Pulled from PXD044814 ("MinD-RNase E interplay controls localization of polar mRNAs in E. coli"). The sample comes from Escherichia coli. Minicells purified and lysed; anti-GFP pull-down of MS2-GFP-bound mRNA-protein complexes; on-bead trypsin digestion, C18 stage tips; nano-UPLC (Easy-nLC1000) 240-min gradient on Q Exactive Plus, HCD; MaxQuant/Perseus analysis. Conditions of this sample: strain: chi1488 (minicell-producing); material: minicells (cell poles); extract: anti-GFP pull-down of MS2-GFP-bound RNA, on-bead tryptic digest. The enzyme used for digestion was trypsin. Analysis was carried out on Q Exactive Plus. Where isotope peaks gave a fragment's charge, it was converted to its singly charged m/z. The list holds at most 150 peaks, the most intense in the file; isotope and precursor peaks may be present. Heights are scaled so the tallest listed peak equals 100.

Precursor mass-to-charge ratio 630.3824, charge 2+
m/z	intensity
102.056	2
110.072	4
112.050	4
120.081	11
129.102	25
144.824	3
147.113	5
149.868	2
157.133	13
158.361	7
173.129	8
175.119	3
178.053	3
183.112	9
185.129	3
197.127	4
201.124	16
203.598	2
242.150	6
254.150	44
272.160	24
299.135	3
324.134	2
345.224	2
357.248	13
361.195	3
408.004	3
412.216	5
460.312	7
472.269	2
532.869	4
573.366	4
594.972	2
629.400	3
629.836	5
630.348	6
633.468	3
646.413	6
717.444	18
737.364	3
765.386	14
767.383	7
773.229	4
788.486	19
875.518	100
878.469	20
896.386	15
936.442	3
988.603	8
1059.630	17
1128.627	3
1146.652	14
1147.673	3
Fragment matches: 147.113 = y1 +K | 460.312 = y4 +SLL | 646.413 = y6 +SV | 717.444 = y7 +A | 788.486 = y8 +A | 875.518 = y9 +S | 988.603 = y10 +I | 1059.630 = y11 +A | 201.124 = b2 +IS | 272.160 = b3 +A | 472.269 = b5 +IS | 129.102 = y1-H2O | 183.112 = b2-H2O | 254.150 = b3-H2O | 173.129 = a2 | 157.133 = internal-AI-CO | 185.129 = internal-AI
Sequence: ISAISAASVSLLK [near certain]
Calculated mass: 1258.7497 Da; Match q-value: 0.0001; Protein match: 3-demethoxyubiquinol 3-hydroxylase (ubiF, P75728); Protein's organism: Escherichia coli; Measured neutral mass: 1258.750 Da; Order taken from the database: I1-S2, S8-V9, S10-L12